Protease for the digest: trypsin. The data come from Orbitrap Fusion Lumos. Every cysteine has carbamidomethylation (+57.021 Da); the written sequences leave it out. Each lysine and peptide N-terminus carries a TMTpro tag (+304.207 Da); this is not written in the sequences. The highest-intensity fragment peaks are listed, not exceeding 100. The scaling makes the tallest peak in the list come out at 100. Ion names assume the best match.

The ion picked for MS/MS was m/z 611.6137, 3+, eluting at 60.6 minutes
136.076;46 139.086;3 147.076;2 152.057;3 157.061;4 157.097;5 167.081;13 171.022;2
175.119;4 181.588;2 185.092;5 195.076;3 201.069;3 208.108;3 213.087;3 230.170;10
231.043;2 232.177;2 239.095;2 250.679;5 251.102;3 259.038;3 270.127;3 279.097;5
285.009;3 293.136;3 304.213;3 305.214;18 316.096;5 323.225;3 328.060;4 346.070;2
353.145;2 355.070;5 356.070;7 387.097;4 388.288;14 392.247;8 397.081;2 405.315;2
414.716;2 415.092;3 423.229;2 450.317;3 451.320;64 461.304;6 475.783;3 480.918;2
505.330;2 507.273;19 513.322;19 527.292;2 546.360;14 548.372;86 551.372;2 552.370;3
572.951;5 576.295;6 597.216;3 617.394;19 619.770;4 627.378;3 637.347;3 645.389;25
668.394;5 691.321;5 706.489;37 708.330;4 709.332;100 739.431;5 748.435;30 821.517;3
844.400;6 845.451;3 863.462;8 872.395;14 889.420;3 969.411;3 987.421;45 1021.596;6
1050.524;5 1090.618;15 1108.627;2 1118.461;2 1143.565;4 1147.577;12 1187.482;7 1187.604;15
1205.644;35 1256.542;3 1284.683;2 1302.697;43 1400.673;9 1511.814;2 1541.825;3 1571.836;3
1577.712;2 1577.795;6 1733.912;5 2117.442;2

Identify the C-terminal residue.
The residue is lysine (K).

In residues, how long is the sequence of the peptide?
10 amino acid residues.

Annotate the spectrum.
immonium Y	136.076
internal-DY-28	251.102
internal-DY	279.097
tag ion	305.214
b1	392.247
y1	451.320
b2	507.273
y2	548.372
b3-18	576.295
y3-98	617.394
b4-18	691.321
b4	709.332
y4-98	748.435
a5	844.400
y5-98	863.462
b5	872.395
b6-18	969.411
b6	987.421
b7	1118.461
b8-98	1187.482

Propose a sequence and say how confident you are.
- SDSDYDMS[Phospho]PK, 0.99

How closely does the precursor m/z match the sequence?
Error -0.2 ppm vs. calculated m/z 611.6138.

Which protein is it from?
3',5'-cyclic-AMP phosphodiesterase 4A (Pde4a, O89084), residues 145 to 154.

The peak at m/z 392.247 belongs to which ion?
The m/z 392.247 peak is b1, meaning the first residue (S), charge 1+.

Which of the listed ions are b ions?
b1, b2, b4, b5, b6 and b7.